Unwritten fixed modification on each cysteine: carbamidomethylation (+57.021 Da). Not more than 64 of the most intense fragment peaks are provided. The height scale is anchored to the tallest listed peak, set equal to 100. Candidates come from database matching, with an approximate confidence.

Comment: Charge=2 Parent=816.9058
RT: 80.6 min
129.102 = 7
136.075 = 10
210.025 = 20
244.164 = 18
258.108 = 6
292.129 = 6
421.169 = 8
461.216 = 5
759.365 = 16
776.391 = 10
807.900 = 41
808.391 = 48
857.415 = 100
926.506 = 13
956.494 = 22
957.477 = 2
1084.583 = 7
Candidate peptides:
#1 QEYQKVPGLEGCPK (99%)
Modified residues: only the fixed ones
Elemental formula: C71H113N19O23S
Monoisotopic mass: 1631.7977 Da
Mass error: -0.4 ppm
Intensity explained: 90%
Bonds covered: 7 of 13
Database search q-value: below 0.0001
Species: Pseudomonas putida
Interpreted peaks: 129.102 is y1-H2O | 136.075 is Imm-Y | 244.164 is y2 | 258.108 is b2 | 292.129 is internal YQ | 421.169 is b3 | 461.216 is y4 | 759.365 is b6-NH3 | 776.391 is b6 | 807.900 is precursor-H2O^2 | 808.391 is precursor-NH3^2 | 857.415 is y8 | 956.494 is y9 | 1084.583 is y10

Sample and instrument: Derived from Pseudomonas putida KT2440. Sample conditions: strain: PaW85 (KT2440 isogenic); material: whole cells; genotype: rluA deletion; medium: M9 glucose + casamino acids; time: mid-log phase. The digest was prepared with trypsin. Mass spectrometer: LTQ Orbitrap XL.